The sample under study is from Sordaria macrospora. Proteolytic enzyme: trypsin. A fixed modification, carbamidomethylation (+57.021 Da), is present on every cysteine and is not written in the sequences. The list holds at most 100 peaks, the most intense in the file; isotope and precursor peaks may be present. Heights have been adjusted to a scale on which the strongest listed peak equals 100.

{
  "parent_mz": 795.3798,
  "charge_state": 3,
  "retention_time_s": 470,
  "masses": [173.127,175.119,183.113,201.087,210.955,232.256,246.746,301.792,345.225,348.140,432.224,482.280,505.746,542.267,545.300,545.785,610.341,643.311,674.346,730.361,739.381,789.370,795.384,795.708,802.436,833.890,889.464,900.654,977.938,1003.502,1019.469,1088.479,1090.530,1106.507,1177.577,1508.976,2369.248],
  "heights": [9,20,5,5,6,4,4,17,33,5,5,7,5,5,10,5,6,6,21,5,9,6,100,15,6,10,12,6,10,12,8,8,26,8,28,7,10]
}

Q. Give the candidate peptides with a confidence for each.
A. DRGNVTSTSTSTSSNSKELQER (prob. 99%)

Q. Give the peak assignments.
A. y1 = 175.119, y3 = 432.224, y4 = 545.300, y5 = 674.346, y6 = 802.436, y7 = 889.464, y8 = 1003.502, y9 = 1090.530, y9++ = 545.785, y10 = 1177.577, b5 = 542.267, b6 = 643.311, b7 = 730.361, b10 = 1019.469, b11 = 1106.507, b11-H2O = 1088.479, precursor-H2O+++ = 789.370

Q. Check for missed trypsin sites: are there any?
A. Missed after R2 and K17; count 2.

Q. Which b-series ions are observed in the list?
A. b5, b6, b7, b10 and b11.

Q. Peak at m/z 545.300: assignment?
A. At m/z 545.300 the ion is y4, which denotes the last 4 residues (LQER), charge 1+.